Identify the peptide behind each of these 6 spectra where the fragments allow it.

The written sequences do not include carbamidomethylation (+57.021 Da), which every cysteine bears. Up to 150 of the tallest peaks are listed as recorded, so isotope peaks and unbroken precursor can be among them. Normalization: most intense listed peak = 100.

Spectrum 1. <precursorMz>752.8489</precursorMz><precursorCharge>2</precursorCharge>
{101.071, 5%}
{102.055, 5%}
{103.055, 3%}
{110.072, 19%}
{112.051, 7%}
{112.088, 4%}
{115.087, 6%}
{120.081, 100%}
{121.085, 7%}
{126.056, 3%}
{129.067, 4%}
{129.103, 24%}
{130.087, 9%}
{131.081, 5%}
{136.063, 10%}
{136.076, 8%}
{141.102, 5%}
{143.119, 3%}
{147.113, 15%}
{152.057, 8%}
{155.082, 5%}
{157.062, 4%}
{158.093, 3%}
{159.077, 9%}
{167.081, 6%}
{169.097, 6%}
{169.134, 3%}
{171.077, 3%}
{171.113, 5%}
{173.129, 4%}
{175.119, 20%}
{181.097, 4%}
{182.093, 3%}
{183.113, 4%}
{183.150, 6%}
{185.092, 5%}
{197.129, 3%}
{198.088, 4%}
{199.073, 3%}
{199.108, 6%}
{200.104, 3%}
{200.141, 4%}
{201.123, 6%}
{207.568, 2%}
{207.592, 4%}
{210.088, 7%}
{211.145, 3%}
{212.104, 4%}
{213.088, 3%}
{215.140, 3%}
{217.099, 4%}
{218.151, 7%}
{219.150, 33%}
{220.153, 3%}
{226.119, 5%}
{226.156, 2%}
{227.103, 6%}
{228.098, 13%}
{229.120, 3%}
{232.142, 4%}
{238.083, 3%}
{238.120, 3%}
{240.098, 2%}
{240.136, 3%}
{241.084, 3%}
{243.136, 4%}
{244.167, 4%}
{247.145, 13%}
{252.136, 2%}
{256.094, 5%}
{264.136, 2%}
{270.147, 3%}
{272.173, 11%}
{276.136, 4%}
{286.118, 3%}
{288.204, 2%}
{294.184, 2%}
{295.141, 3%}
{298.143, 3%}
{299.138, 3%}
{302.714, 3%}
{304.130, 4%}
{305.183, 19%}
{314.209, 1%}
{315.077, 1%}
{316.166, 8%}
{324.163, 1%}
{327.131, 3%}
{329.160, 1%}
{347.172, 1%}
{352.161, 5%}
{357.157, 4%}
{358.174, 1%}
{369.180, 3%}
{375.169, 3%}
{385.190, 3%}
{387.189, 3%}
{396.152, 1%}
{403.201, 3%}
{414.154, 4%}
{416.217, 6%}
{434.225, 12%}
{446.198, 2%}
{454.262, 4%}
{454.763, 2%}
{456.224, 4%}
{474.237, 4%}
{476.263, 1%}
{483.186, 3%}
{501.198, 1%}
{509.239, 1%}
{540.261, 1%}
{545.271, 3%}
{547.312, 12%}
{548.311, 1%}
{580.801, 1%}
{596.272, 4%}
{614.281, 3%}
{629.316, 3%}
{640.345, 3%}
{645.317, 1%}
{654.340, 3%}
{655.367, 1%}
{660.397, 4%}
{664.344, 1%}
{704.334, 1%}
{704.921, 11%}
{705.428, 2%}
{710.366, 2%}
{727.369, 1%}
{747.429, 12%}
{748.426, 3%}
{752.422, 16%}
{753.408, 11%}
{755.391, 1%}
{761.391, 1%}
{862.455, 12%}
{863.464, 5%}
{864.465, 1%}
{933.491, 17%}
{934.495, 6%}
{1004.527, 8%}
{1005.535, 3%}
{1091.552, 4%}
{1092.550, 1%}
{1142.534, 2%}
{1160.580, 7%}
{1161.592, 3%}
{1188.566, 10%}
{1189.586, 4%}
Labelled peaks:
* 147.113 = y1 +K
* 218.151 = y2 +A
* 305.183 = y3 +S
* 434.225 = y4 +E
* 547.312 = y5 +L
* 660.397 = y6 +L
* 747.429 = y7 +S
* 862.455 = y8 +D
* 933.491 = y9 +A
* 1004.527 = y10 +A
* 1091.552 = y11 +S
* 247.145 = b2 +VF
* 129.103 = y1-H2O
* 130.087 = y1-NH3
* 200.141 = y2-H2O
* 201.123 = y2-NH3
* 416.217 = y4-H2O
* 1160.580 = y12-H3PO4
* 580.801 = y12-H3PO4^2
* 316.166 = b3-H3PO4
* 403.201 = b4-H3PO4
* 474.237 = b5-H3PO4
* 545.271 = b6-H3PO4
* 1189.586 = b12-H3PO4
* 219.150 = a2
* 131.081 = internal SA-CO
* 159.077 = internal SA
* 215.140 = internal LE-CO
* 243.136 = internal LE
* 314.209 = internal SLL
* 315.077 = internal FS[Phospho]
* 387.189 = internal ADSL
* 102.055 = E immonium
* 120.081 = F immonium
* 121.085 = F immonium iso1
* 220.153 = a2 iso1
* 548.311 = y5 iso1
* 748.426 = y7 iso1
* 863.464 = y8 iso1
* 864.465 = y8 iso2
* 934.495 = y9 iso1
* 1005.535 = y10 iso1
* 1092.550 = y11 iso1
* 1161.592 = y12-H3PO4 iso1
Best match: VFS[Phospho]SAADSLLESAK
P(correct): 90%
Other contenders: VFSS[Phospho]AADSLLESAK, 5%
The peaks do not settle the modification site.
PTMs: phosphorylation on S3
Elemental formula: C62H102N15O26P
Protein match: Hemolysin-III channel protein Izh2 (NCU04987, Q7S0E1)

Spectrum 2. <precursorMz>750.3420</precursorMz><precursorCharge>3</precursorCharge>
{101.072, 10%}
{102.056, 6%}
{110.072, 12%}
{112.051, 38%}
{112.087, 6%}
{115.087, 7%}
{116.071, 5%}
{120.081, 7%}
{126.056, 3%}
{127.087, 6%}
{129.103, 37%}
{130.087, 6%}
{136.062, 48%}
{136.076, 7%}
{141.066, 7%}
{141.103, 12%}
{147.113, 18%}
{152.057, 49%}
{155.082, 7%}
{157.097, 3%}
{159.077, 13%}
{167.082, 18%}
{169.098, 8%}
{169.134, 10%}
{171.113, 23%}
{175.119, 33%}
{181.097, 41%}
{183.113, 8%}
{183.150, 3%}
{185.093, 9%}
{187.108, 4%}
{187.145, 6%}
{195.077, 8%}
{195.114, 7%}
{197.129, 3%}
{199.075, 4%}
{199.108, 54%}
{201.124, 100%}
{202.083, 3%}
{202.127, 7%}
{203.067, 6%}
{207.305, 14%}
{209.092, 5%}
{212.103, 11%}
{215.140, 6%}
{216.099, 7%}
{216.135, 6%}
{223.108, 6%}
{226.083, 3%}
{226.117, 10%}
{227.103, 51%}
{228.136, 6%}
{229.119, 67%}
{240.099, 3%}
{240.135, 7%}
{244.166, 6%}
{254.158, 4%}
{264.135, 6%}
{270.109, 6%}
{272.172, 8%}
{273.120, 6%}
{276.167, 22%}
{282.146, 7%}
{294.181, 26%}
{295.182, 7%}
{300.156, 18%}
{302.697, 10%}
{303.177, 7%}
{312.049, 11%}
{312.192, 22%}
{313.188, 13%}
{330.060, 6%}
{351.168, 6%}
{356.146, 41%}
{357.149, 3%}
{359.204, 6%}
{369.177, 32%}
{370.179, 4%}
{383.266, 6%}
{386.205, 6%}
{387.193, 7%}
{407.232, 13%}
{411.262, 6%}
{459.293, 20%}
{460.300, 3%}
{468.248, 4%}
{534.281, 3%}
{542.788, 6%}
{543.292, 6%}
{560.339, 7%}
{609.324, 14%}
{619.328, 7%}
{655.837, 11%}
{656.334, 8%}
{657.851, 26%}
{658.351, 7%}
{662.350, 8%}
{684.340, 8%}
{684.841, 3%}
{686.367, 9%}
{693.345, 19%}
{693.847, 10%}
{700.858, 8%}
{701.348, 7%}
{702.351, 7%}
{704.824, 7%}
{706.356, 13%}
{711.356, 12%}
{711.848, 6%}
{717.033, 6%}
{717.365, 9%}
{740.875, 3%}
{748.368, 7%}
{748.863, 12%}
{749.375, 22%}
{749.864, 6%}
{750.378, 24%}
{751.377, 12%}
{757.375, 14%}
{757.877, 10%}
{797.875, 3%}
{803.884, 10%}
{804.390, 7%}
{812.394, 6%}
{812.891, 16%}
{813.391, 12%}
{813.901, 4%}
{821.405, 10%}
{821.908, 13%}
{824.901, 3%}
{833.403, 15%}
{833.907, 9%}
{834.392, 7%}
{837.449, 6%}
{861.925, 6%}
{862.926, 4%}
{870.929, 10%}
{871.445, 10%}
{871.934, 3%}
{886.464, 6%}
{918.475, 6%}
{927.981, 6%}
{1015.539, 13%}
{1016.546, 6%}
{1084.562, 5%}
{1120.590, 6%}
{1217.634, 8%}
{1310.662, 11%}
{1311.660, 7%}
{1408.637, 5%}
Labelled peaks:
* 147.113 = y1 +K
* 459.293 = y4 +PSK
* 560.339 = y5 +T
* 1015.539 = y9
* 1408.637 = y12 +PES[Phospho]
* 704.824 = y12^2
* 229.119 = b2 +DL
* 300.156 = b3 +A
* 387.193 = b4 +S
* 129.103 = y1-H2O
* 130.087 = y1-NH3
* 1084.562 = y10-H3PO4
* 542.788 = y10-H3PO4^2
* 1310.662 = y12-H3PO4
* 655.837 = y12-H3PO4^2
* 833.403 = y15-H3PO4^2
* 282.146 = b3-H2O
* 369.177 = b4-H2O
* 468.248 = b5-H2O
* 201.124 = a2
* 313.188 = internal PSK
* 356.146 = internal PEE
* 101.072 = Q immonium
* 102.056 = E immonium
* 202.127 = a2 iso1
* 357.149 = internal PEE iso1
* 370.179 = b4-H2O iso1
* 460.300 = y4 iso1
* 543.292 = y10-H3PO4^2 iso1
* 656.334 = y12-H3PO4^2 iso1
* 833.907 = y15-H3PO4^2 iso1
* 1016.546 = y9 iso1
* 1311.660 = y12-H3PO4 iso1
Best match: DLASVPEEPES[Phospho]PTEQTPSKK
P(correct): 98%
Other contenders: nothing close
PTMs: phosphorylation on S11
Elemental formula: C92H150N23O40P
Protein match: Origin recognition complex subunit 2 (NCU01370, Q1K711)

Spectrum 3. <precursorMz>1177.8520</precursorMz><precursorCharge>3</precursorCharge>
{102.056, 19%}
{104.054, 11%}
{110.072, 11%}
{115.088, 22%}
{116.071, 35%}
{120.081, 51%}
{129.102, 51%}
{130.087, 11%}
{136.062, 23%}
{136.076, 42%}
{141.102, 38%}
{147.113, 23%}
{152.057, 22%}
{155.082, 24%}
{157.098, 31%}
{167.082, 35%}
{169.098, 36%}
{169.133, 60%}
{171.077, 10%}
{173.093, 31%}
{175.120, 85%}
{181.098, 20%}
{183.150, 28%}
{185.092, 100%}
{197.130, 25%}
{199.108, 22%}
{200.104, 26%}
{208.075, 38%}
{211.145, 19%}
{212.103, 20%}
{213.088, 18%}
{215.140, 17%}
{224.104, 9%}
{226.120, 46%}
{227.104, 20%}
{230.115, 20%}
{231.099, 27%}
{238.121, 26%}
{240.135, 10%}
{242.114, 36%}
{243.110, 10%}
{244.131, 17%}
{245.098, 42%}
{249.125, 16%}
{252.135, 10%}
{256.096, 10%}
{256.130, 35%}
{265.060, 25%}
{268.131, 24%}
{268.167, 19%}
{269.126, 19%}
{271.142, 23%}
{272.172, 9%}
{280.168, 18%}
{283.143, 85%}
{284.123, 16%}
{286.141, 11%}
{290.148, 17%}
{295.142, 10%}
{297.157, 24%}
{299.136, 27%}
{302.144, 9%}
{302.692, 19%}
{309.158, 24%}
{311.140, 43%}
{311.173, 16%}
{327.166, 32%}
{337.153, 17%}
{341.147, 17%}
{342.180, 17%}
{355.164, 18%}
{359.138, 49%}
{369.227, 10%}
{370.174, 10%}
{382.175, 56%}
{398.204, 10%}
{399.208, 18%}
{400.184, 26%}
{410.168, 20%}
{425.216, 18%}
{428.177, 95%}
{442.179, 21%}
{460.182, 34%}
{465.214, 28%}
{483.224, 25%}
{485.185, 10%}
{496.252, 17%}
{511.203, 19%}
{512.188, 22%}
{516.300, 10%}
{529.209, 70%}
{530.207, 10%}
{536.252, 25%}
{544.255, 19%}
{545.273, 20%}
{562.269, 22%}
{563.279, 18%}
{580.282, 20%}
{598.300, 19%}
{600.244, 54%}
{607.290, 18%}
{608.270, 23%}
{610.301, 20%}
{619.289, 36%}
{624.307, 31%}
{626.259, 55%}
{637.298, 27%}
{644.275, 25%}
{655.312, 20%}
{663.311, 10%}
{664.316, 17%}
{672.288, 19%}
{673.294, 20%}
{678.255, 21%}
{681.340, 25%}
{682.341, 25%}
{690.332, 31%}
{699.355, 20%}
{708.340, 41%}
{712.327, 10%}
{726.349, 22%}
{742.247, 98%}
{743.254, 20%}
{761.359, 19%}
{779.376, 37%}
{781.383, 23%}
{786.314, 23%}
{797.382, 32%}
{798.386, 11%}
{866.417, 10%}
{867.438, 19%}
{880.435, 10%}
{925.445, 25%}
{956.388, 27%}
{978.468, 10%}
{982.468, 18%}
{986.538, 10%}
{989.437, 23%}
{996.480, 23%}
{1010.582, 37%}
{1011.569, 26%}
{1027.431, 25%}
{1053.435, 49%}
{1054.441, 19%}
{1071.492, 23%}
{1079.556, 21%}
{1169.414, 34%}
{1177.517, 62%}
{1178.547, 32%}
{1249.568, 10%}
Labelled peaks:
* 116.071 = y1 +P
* 742.247 = y6
* 1169.414 = y11
* 311.140 = b2 +YF
* 382.175 = b3 +A
* 483.224 = b4 +T
* 655.312 = b6 +TA
* 726.349 = b7 +A
* 797.382 = b8 +A
* 925.445 = b9 +Q
* 996.480 = b10 +A
* 185.092 = y2-H3PO4
* 265.060 = y2-H2O
* 286.141 = y3-H3PO4
* 400.184 = y4-H3PO4
* 644.275 = y6-H3PO4
* 678.255 = y6-CH4SO
* 465.214 = b4-H2O
* 637.298 = b6-H2O
* 708.340 = b7-H2O
* 779.376 = b8-H2O
* 978.468 = b10-H2O
* 283.143 = a2
* 200.104 = internal GAA
* 212.103 = internal ATG-H2O
* 224.104 = internal PSG-H2O
* 226.120 = internal TAA-H2O
* 230.115 = internal ATG
* 238.121 = internal TGP-H2O
* 242.114 = internal PSG
* 243.110 = internal AGN
* 244.131 = internal TAA
* 256.130 = internal TGP
* 268.167 = internal GPL
* 269.126 = internal GNP
* 271.142 = internal AAQ
* 284.123 = internal GEP
* 299.136 = internal PSGG
* 311.173 = internal NPV
* 327.166 = internal ATGP
* 341.147 = internal GGEP
* 342.180 = internal AAAQ
* 359.138 = internal PM[Oxidation]N
* 399.208 = internal GPLM
* 428.177 = internal PSGGE
* 102.056 = E immonium
* 104.054 = M immonium
* 120.081 = F immonium
* 136.076 = Y immonium
* 743.254 = y6 iso1
* 798.386 = b8 iso1
Best match: YFATTAAAQATGPLMGAATEAGNPVPSGGEPM[Oxidation]NTS[Phospho]P
P(correct): 85%
Other contenders: nothing close
PTMs: oxidation on M32 and phosphorylation on S35
Elemental formula: C147H228N39O56PS2
Protein match: Protein phosphatase PP2A regulatory subunit A (NCU00488, A7UVV2)

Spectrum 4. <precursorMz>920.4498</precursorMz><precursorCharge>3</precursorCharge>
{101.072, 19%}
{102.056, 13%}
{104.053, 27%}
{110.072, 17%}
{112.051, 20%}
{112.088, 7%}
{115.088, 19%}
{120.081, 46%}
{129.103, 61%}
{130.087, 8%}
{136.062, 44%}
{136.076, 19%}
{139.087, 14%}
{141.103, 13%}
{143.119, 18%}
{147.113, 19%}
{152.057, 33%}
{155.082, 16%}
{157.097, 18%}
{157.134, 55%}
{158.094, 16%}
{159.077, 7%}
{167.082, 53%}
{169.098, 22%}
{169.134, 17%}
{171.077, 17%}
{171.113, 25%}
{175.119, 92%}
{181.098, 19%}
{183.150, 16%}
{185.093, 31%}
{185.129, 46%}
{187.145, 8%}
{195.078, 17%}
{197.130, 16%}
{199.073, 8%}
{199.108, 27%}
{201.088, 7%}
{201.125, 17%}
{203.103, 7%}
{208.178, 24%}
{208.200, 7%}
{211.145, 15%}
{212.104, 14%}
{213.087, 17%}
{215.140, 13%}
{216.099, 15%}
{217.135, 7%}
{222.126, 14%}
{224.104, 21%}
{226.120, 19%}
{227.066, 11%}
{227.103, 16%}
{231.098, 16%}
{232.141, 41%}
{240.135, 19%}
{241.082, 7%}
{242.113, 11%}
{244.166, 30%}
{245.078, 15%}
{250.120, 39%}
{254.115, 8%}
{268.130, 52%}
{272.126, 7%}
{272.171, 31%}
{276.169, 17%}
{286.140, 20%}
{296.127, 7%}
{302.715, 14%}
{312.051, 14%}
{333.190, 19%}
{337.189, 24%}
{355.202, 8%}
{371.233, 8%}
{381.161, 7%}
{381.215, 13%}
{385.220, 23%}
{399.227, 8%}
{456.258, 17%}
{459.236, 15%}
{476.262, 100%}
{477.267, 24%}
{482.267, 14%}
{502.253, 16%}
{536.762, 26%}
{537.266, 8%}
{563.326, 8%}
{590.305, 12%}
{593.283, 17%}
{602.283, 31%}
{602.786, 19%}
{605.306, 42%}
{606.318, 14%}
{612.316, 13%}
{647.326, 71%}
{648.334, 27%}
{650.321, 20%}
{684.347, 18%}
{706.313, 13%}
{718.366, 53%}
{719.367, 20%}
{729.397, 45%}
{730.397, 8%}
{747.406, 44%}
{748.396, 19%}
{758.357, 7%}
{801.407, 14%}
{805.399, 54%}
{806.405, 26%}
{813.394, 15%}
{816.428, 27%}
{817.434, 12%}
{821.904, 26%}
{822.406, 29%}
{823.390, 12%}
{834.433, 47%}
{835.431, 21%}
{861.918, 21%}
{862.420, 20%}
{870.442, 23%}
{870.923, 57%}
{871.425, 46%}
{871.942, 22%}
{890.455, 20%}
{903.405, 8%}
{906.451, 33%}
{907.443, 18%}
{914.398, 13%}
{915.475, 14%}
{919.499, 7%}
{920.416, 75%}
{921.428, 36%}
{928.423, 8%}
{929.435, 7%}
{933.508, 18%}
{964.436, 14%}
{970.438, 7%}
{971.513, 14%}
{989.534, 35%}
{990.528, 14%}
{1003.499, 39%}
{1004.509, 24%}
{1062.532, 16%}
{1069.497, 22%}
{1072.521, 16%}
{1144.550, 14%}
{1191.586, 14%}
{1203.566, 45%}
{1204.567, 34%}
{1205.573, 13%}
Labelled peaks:
* 175.119 = y1 +R
* 276.169 = y2 +T
* 563.326 = y5 +TSV
* 747.406 = y7 +PS
* 834.433 = y8 +S
* 933.508 = y9 +V
* 1062.532 = y10 +E
* 1191.586 = y11 +E
* 606.318 = b6
* 748.396 = b8 +AA
* 890.455 = b10 +AA
* 989.534 = b11 +V
* 158.094 = y1-NH3
* 729.397 = y7-H2O
* 816.428 = y8-H2O
* 915.475 = y9-H2O
* 157.097 = b3-H2O^2
* 801.407 = b9-H2O
* 971.513 = b11-H2O
* 102.056 = E immonium
* 112.088 = R-NH3 immonium
* 730.397 = y7-H2O iso1
* 817.434 = y8-H2O iso1
* 835.431 = y8 iso1
Best match: KTTSSTAAAAVPSTIT[Phospho]EEVSPSTSVTR
P(correct): 40%
Other contenders: KTTSSTAAAAVPST[Phospho]ITEEVSPSTSVTR, 25%; KTTSSTAAAAVPS[Phospho]TITEEVSPSTSVTR, 20%
The peaks do not settle the modification site.
Protein match: GTP cyclohydrolase 1 (gch-1, P51599)

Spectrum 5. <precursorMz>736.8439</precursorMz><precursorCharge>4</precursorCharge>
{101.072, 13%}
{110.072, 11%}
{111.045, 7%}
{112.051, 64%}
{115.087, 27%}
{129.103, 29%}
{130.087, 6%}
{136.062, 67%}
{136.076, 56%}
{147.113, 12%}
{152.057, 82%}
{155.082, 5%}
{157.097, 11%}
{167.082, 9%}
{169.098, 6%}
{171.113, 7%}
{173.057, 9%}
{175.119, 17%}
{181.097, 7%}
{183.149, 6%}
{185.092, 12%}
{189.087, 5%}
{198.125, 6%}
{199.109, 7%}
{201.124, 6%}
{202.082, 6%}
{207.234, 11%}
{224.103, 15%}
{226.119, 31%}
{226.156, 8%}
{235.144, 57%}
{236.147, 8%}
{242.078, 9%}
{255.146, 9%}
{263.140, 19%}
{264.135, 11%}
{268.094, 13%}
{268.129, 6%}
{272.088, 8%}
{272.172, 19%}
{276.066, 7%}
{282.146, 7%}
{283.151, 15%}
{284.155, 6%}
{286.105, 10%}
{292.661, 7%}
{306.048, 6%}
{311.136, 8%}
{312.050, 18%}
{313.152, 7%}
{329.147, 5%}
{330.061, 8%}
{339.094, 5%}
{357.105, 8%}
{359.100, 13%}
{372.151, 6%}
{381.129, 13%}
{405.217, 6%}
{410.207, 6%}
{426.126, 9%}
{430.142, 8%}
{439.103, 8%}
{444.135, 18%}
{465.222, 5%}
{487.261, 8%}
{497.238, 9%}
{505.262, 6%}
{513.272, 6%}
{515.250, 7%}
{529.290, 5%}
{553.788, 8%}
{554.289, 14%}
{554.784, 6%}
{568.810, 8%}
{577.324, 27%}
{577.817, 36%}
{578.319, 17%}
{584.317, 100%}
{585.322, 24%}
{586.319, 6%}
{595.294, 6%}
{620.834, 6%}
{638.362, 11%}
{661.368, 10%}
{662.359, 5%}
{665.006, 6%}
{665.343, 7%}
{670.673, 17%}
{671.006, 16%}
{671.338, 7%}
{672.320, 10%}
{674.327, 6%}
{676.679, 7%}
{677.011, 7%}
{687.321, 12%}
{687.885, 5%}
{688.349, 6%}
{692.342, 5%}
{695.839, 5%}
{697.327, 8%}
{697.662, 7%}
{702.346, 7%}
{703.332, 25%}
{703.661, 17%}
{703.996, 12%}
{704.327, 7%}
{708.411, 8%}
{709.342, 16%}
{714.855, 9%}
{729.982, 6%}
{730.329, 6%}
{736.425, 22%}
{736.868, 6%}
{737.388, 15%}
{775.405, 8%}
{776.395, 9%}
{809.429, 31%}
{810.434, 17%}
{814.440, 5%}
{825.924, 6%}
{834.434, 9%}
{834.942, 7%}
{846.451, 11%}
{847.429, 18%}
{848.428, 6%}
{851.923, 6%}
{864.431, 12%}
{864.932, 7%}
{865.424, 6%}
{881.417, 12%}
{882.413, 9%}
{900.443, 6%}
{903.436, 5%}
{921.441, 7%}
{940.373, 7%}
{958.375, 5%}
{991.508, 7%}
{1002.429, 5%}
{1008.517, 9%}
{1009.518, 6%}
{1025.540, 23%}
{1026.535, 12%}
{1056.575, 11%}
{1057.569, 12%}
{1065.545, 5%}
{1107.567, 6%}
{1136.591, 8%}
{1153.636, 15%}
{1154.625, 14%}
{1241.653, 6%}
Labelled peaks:
* 175.119 = y1 +R
* 272.172 = y2 +P
* 487.261 = y4 +SQ
* 584.317 = y5 +P
* 292.661 = y5^2
* 809.429 = y7 +PQ
* 405.217 = y7^2
* 1065.545 = y9 +QQ
* 1136.591 = y10 +A
* 263.140 = b2 +YV
* 255.146 = y2-NH3
* 692.342 = y12-H2O^2
* 235.144 = a2
* 313.152 = internal QPS
* 410.207 = internal PQPS
* 465.222 = internal QQHA
* 101.072 = Q immonium
* 110.072 = H immonium
* 136.076 = Y immonium
* 236.147 = a2 iso1
* 585.322 = y5 iso1
* 810.434 = y7 iso1
Best match: YVTSNS[Phospho]PTSPTTVQQHAQQPQPSQPR
P(correct): 35%
Other contenders: YVTSNSPTS[Phospho]PTTVQQHAQQPQPSQPR, 25%; YVTS[Phospho]NSPTSPTTVQQHAQQPQPSQPR, 5%; YVTSNSPTSPTT[Phospho]VQQHAQQPQPSQPR, 5%
The peaks do not settle the modification site.

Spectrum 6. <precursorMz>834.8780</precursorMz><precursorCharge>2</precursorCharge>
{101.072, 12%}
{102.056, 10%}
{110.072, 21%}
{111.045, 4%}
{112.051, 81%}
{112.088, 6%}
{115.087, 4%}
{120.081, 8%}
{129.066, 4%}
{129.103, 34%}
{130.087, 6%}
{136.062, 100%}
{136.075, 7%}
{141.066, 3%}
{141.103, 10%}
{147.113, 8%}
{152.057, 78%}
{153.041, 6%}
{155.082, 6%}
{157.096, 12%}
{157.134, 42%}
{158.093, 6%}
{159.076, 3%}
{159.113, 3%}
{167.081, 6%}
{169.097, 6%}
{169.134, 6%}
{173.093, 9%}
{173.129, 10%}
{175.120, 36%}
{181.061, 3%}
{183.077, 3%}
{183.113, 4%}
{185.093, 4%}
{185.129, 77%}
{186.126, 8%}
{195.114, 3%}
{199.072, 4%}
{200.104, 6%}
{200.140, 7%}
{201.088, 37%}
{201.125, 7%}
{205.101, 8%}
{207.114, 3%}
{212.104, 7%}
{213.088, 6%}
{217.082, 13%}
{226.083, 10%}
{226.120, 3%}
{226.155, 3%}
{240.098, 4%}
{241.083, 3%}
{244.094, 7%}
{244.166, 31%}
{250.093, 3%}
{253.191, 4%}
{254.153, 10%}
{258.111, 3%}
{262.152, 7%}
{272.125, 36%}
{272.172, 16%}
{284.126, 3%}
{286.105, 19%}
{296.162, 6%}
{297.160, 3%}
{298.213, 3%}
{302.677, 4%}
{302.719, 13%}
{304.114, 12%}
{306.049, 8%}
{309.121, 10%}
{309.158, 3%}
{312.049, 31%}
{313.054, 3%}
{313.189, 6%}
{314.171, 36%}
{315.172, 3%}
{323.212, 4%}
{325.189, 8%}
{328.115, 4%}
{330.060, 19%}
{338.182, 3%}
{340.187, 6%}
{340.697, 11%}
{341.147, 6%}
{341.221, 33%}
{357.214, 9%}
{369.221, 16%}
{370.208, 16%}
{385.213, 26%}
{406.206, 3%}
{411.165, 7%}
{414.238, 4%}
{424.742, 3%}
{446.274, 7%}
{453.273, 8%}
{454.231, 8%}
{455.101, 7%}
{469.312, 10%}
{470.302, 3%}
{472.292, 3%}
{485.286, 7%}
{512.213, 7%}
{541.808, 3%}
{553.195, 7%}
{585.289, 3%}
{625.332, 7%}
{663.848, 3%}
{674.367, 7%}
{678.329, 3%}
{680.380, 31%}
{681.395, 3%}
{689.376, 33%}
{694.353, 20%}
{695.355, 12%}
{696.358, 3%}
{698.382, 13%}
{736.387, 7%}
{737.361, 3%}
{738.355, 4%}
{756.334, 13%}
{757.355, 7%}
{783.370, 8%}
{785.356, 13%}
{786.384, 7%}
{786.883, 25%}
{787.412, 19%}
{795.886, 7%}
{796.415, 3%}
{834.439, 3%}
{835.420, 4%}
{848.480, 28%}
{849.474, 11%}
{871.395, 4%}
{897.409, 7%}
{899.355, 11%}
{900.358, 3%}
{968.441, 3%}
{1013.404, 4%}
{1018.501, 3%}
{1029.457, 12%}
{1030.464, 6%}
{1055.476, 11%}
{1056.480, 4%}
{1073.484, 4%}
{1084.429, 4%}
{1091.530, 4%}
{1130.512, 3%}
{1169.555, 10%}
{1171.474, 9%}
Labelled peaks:
* 147.113 = y1 +K
* 244.166 = y2 +P
* 411.165 = y3 +S[Phospho]
* 512.213 = y4 +T
* 899.355 = y8
* 1013.404 = y9 +N
* 1084.429 = y10 +A
* 1171.474 = y11 +S
* 185.129 = b2 +LA
* 314.171 = b3 +E
* 385.213 = b4 +A
* 129.103 = y1-H2O
* 130.087 = y1-NH3
* 226.155 = y2-H2O
* 313.189 = y3-H3PO4
* 414.238 = y4-H3PO4
* 1073.484 = y11-H3PO4
* 296.162 = b3-H2O
* 157.134 = a2
* 357.214 = a4
* 102.056 = E immonium
* 315.172 = b3 iso1
* 900.358 = y8 iso1
Best match: LAEALSANGNTDTS[Phospho]PK
P(correct): 98%
Other contenders: nothing close
PTMs: phosphorylation on S14
Elemental formula: C65H110N19O30P
Protein match: Uncharacterized protein (NCU00332, Q7RZN2)

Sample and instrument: The sample under study is from Neurospora crassa. Proteins were proteolysed with trypsin. Mass spectrometer: Q Exactive.